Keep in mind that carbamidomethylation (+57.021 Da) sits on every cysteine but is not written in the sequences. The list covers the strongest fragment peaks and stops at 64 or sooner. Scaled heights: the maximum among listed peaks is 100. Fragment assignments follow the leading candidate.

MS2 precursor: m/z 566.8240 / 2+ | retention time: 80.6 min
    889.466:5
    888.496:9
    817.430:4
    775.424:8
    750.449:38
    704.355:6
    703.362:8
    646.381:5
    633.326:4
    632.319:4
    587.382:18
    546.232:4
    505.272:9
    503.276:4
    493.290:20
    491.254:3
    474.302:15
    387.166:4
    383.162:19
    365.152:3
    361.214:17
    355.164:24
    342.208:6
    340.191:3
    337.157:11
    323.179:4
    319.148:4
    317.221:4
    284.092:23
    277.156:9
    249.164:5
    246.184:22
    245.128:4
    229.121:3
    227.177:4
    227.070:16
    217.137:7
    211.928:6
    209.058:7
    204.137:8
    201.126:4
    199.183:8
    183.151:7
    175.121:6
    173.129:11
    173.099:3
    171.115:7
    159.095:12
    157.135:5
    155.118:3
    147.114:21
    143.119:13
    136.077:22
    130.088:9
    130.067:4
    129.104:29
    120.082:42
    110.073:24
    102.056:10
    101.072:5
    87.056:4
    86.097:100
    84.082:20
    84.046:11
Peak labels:
ion	m/z
y1 +K	147.114
y2 +G	204.137
y3 +L	317.221
y6 +DTL	646.381
y7 +E	775.424
y8 +L	888.496
y9²⁺ +P	493.290
b2 +FP	245.128
y1-H2O	129.104
y1-NH3	130.088
a2	217.137
int PLE	340.191
Imm-E-H2O	84.046
Imm-K-NH3	84.082
Imm-L/I	86.097
Imm-E	102.056
Imm-F	120.082
First choice: FPLEDTLLGK
Est. probability: 0.90
Modified residues: none; Formula: C53H85N11O16; Monoisotopic mass: 1131.6176 Da; Precursor error: +14.0 ppm; Explained intensity: 41%; Taxon: Homo sapiens; Peptide ends: one end was not made by the enzyme; Order not fixed by the main ion series: D5-L7

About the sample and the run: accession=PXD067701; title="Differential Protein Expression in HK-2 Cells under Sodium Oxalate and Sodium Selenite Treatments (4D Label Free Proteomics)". The sample is from Homo sapiens. Conditions of this sample: strain: HK-2; material: cells. Enzyme used for proteolysis: trypsin. Instrument: Q Exactive; fragmentation: HCD.